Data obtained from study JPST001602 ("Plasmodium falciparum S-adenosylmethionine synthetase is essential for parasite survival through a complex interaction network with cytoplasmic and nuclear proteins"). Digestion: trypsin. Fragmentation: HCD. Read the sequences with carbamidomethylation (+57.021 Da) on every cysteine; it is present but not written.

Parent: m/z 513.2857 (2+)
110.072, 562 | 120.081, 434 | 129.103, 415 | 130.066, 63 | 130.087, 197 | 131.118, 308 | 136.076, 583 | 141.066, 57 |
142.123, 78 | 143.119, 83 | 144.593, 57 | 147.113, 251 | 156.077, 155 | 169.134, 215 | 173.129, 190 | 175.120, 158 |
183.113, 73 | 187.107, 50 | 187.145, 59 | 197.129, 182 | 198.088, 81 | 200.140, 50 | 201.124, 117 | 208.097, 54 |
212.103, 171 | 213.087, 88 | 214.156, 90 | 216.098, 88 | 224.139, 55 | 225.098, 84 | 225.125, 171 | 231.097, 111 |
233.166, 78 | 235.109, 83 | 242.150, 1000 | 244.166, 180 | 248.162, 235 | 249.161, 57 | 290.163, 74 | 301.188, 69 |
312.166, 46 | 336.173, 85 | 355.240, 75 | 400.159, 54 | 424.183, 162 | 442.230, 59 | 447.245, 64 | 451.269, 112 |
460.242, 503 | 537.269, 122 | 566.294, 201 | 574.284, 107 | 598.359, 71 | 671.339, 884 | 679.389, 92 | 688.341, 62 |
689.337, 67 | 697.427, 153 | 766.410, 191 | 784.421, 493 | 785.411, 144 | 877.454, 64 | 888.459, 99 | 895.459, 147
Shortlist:
1. IQLPNPDTK (99%)
Modified residues: none | Theoretical neutral mass: 1024.5553 Da | Intensity explained: 48% | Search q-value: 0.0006 | Measured neutral mass: 1024.557 Da | Order not fixed by the main ion series: I1-Q2, P6-D7
What each peak is:
| m/z | ion |
|---|---|
| 147.113 | y1 |
| 248.162 | y2 |
| 460.242 | y4 |
| 574.284 | y5 |
| 671.339 | y6 |
| 336.173 | y6²⁺ |
| 784.421 | y7 |
| 242.150 | b2 |
| 355.240 | b3 |
| 129.103 | y1-H2O |
| 130.087 | y1-NH3 |
| 442.230 | y4-H2O |
| 766.410 | y7-H2O |
| 895.459 | y8-NH3 |
| 224.139 | b2-H2O |
| 225.125 | b2-NH3 |
| 214.156 | a2 |
| 212.103 | PN internal |
| 213.087 | PD internal |
| 424.183 | PNPD internal |